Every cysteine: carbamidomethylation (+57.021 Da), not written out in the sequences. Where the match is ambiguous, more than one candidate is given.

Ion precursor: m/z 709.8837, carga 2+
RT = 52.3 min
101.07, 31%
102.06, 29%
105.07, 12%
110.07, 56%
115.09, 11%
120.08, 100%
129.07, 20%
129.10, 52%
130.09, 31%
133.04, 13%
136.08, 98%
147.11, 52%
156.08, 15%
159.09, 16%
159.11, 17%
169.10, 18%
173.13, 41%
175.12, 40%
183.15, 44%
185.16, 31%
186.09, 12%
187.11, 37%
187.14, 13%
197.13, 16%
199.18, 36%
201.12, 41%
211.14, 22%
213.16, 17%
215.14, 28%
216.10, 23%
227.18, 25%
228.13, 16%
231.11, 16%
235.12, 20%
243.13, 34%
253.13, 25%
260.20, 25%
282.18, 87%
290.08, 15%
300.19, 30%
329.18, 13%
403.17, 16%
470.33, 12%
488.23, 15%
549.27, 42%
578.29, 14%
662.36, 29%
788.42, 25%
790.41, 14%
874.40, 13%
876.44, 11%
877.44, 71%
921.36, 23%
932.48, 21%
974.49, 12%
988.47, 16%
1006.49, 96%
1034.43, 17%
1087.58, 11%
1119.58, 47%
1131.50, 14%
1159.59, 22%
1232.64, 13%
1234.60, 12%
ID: VSLLESQICELK
Confidence in the match: 99%
Close rivals: none close
Calculated monoisotopic mass: 1417.7487 Da; Precursor mass error: +2.9 ppm; Intensity explained: 42%; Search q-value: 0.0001
Peaks accounted for:
101.07 immonium Q
102.06 immonium E
129.10 y1-H2O
130.09 y1-NH3
133.04 immonium C(cam)
147.11 y1
159.11 a2
169.10 b2-H2O
187.11 b2
260.20 y2
282.18 b3-H2O
300.19 b3
329.18 int(SQI)
403.17 int(ICE)
549.27 y4
662.36 y5
790.41 y6
877.44 y7
988.47 y8-H2O
1006.49 y8
1119.58 y9
1232.64 y10

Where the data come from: The peptides result from digestion with trypsin. Fragmentation mode: HCD.